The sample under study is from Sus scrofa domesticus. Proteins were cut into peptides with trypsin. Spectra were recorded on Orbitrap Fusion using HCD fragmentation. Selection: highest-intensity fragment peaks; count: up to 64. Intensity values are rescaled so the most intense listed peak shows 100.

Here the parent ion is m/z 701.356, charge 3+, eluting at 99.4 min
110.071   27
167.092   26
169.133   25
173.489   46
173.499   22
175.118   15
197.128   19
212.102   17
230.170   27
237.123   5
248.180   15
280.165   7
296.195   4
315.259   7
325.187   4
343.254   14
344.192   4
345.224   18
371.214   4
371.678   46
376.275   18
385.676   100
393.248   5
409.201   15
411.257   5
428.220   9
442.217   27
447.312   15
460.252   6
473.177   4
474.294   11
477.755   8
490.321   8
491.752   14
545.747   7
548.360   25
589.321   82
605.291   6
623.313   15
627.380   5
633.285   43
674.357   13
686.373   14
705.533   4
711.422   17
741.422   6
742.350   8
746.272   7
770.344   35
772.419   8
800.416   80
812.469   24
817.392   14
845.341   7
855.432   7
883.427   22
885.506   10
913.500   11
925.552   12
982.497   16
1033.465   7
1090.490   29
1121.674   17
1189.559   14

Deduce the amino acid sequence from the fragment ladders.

The precursor sits at m/z 701.356 with charge 3+, so the neutral mass is 2101.046 Da.

Take water plus a proton (19.018) as the start and read the y series from the C-terminus:
y1 175.118: +156.100 = R
y3 345.224: +170.106 = a gap that could be A + V, or G + L/I
y4 460.252: +115.028 = D
y5 623.313: +163.061 = Y
y6 817.392: +194.079 = H(+57.02)
y8 1033.465: +216.073 = a gap that could be D + T, or E + S
y9 1090.490: +57.025 = G
y10 1189.559: +99.069 = V
From the end of the y ladder to the whole peptide (MH+): 912.49 = a stretch that the mass alone does not identify

b ladder (N-terminus first), start = proton (1.007):
b1 343.254: +342.247 = L/I with the terminal +229.16
b2 474.294: +131.040 = M
b3 589.321: +115.027 = D
b4 686.373: +97.052 = P
b5 800.416: +114.043 = N
b6 913.500: +113.084 = L/I

That gives (+229.16)-LMDPNLVG<216.073>H(+57.02)YD<170.106>R; these steps do not settle the rest. Each L may be isoleucine.

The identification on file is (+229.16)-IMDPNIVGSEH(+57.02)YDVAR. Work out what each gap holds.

- SE: calculated 216.075, observed 216.073
- VA: calculated 170.106, observed 170.106
Total: 2101.047 Da calculated, 2101.046 Da from the precursor.

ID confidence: 90%
Identified fragments: imm. H at 110.071; y_1 at 175.118; whole tag at 230.170; a_1 at 315.259; internal PNI at 325.187; b_1 at 343.254; y_3 at 345.224; y_6 2+ at 409.201; y_4 at 460.252; internal H(+57.02)YD at 473.177; b_2 at 474.294; y_9 2+ at 545.747; b_3 at 589.321; y_5 at 623.313; b_4 at 686.373; a_5 at 772.419; b_5 at 800.416; y_6 at 817.392; a_6 at 885.506; b_6 at 913.500; y_8 at 1033.465; y_9 at 1090.490; y_10 at 1189.559